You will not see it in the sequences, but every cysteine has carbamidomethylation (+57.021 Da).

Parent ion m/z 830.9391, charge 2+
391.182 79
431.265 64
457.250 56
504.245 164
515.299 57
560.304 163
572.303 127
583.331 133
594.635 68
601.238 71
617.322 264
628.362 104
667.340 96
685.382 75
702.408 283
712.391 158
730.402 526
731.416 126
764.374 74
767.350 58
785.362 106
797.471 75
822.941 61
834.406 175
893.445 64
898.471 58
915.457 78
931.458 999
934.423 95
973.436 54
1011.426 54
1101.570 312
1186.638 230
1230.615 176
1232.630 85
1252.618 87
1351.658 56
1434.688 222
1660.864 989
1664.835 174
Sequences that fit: {"LIGFEGIPASTEDAIK": 0.90}
Elemental formula: C75H121N17O25; Theoretical neutral mass: 1659.8720 Da; Intensity explained: 64%; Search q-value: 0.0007; Measured neutral mass: 1659.864 Da; Residues whose order the peaks leave open: G3-F4, A9-K16
Fragment ions:
| m/z | ion |
|---|---|
| 431.265 | b4 |
| 560.304 | b5 |
| 601.238 | int(PASTED) |
| 617.322 | b6 |
| 702.408 | a7 |
| 712.391 | b7-H2O |
| 730.402 | b7 |
| 834.406 | y8 |
| 931.458 | y9 |
| 1101.570 | y11 |
| 1230.615 | y12 |
| 1434.688 | y14 |
| 1660.864 | p |

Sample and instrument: Digestion was done with trypsin. Instrument: timsTOF Pro.